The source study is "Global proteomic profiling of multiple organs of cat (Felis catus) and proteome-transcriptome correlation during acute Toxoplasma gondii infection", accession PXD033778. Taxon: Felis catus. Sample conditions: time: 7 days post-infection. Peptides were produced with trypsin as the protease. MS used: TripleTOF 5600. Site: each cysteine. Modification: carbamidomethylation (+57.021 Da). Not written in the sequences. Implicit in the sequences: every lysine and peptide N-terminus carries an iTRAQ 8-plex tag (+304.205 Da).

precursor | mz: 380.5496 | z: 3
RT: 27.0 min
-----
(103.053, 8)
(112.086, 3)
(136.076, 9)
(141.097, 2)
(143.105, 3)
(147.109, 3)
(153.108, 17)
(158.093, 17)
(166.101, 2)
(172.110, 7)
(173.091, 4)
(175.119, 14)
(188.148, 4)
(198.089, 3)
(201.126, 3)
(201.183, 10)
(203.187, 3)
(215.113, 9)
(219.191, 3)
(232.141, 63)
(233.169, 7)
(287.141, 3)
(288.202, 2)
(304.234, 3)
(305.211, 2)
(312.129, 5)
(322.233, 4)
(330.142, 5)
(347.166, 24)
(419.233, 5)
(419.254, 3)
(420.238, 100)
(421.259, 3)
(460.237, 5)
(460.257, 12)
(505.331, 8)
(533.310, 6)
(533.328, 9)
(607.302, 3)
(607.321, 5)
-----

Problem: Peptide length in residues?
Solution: Length: 7 residues.

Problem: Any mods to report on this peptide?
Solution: Nope.

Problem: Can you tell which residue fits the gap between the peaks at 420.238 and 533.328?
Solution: The observed gap, 113.090, agrees with the residue mass of leucine or isoleucine (L/I), 113.084.

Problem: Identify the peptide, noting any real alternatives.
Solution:
1. DLFIDGR | very strong, 99%

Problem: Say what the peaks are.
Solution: y1+ (175.119), y2+ (232.141), y3+ (347.166), y4+ (460.257), y5+ (607.321), b1+ (420.238), b2+ (533.328), y1-NH3+ (158.093), y2-NH3+ (215.113), y3-NH3+ (330.142), a2+ (505.331), Imm-R-NH3 (112.086), intact tag (305.211)

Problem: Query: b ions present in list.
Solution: b1 and b2.

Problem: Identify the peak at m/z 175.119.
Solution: What appears at m/z 175.119 is y1+, namely the last residue (R), charge 1+.

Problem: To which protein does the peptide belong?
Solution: Neurexin 2 (NRXN2, A0ABI7ZFN7), residues 662 to 668 (not unique: other genes encoding it, 1).